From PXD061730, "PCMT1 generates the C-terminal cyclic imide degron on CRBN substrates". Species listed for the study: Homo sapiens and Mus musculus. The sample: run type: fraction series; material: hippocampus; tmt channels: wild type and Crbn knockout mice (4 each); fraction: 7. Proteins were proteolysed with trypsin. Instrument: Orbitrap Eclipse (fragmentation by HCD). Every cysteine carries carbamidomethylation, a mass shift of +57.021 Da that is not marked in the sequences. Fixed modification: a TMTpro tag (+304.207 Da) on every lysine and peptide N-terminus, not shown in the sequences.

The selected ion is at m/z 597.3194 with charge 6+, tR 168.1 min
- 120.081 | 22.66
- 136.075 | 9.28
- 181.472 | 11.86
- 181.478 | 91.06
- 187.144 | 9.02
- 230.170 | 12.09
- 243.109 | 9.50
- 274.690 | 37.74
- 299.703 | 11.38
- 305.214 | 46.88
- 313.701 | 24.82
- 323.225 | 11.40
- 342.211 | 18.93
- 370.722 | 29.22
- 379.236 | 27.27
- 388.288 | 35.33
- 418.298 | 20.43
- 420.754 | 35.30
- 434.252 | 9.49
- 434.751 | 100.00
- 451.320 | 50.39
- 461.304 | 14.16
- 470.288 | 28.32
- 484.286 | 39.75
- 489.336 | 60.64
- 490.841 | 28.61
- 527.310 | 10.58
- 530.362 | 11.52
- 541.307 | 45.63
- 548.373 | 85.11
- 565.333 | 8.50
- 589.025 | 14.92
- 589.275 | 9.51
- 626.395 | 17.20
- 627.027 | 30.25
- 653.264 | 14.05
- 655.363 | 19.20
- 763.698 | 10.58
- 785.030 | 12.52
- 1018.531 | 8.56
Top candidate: LAHGGQVNLDM[Oxidation]EDHRDEDFVKPK (very strong)
Modifications: oxidation on M11; Chemical formula: C137[13C]21H251N37[15N]6O48S; Precursor mass error: -1.2 ppm; Explained intensity: 65%; Backbone bonds with an ion: 14 of 22; Neutral mass: 3577.873 Da
Marked peaks:
120.081	F immonium
243.109	int GGQ
274.690	y2++
305.214	intact tag
313.701	b3++
342.211	b4++
370.722	b5++
418.298	b1
434.751	b6++
451.320	y1
484.286	b7++
489.336	b2
490.841	y3++
530.362	y2-H2O
541.307	b8++
548.373	y2
626.395	b3
627.027	y10+++
655.363	b10++
785.030	b18+++